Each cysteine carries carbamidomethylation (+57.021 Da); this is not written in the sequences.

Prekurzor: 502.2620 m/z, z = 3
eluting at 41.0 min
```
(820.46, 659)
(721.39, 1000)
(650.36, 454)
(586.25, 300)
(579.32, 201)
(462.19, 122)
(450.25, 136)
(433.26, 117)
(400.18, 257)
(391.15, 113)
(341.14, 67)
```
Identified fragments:
- 579.32: y4
- 650.36: y5 +A
- 721.39: y6 +A
- 820.46: y7 +V
- 586.25: b6
Top hit: DALGNDVVAAEW[+3.9949]LK - low, 40%

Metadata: The sample was prepared from Arabidopsis thaliana. The digestion used trypsin. The instrument used was Q Exactive.